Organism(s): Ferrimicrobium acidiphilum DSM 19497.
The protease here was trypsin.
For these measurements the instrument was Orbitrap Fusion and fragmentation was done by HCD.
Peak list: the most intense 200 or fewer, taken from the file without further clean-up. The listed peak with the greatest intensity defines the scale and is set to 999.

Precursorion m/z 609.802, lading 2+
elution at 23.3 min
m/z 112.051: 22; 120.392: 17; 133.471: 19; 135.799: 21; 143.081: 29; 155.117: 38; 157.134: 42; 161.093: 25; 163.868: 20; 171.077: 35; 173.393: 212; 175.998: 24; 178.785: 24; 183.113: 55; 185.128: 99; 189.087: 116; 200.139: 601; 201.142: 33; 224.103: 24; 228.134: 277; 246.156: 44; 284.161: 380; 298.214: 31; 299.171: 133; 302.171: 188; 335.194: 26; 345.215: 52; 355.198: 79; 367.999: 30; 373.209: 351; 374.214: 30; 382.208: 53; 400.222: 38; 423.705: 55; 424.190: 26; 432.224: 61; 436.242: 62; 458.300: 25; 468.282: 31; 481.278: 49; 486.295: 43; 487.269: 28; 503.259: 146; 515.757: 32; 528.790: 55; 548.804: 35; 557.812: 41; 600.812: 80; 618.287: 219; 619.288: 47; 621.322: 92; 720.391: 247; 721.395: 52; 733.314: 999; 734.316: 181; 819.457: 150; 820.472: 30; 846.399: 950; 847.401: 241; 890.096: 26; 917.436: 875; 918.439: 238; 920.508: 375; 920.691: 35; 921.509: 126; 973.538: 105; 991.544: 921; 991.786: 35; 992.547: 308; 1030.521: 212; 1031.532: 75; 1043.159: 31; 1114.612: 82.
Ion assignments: int(LA-CO) at 157.134 | a2 at 161.093 | b2-H2O at 171.077 | int(LA) at 185.128 | b2 at 189.087 | y2 at 246.156 | b3-H2O at 284.161 | int(LAI) at 298.214 | b3 at 302.171 | a4 at 345.215 | b4-H2O at 355.198 | b4 at 373.209 | b4 iso1 at 374.214 | y8^2+ at 423.705 | y4 at 432.224 | a5 at 458.300 | b5-H2O at 468.282 | b5 at 486.295 | y5 at 503.259 | y6 at 618.287 | y6 iso1 at 619.288 | y7 at 733.314 | y7 iso1 at 734.316 | y8 at 846.399 | y8 iso1 at 847.401 | y9 at 917.436 | y9 iso1 at 918.439 | y10 at 1030.521 | y10 iso1 at 1031.532
Leading candidate: STLAIDDAGEAR (confident)
Modified residues: none; Theoretical neutral mass: 1217.5888 Da; Explained intensity: 55%; Bond coverage: 8 of 11; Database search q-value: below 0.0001; Protein's organism: Ferrimicrobium acidiphilum; Order not shown by the fragments: S1-T2, G9-E10, A11-R12